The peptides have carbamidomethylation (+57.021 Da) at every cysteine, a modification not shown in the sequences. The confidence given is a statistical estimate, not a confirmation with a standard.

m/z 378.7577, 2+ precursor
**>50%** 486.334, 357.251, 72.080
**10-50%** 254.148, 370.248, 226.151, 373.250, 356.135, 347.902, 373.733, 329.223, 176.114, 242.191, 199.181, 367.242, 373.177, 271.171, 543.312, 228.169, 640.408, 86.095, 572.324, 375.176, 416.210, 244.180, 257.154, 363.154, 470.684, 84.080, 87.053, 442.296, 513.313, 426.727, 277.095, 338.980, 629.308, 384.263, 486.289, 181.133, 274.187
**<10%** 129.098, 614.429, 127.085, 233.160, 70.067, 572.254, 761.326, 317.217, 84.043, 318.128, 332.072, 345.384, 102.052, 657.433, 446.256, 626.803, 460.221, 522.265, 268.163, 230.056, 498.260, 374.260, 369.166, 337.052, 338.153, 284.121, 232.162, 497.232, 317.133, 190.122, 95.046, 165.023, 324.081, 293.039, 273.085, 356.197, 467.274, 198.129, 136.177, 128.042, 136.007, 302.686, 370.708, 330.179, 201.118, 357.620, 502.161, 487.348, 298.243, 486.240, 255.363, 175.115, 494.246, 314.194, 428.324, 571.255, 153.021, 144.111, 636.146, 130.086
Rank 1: AAKIVRV
Confidence: toss-up
Next best: AAKLVRV, toss-up
Peaks accounted for, assuming the first: y4 486.334; Imm-V 72.080; b3-NH3 254.148; precursor-NH3^2 370.248; y3 373.250; b3 271.171; Imm-L/I 86.095; y2-NH3 257.154; Imm-K-NH3 84.080; b4 384.263; y2 274.187; y5 614.429; b5-H2O^2 233.160

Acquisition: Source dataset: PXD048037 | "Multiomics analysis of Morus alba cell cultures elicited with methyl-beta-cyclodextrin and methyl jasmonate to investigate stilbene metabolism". This sample is of Morus alba origin. The sample: material: suspension culture cells; extract: total protein, phenol extraction, tryptic digest. The peptides come from proteins digested with trypsin. Run on 6550 iFunnel Q-TOF LC/MS, fragmented with CID.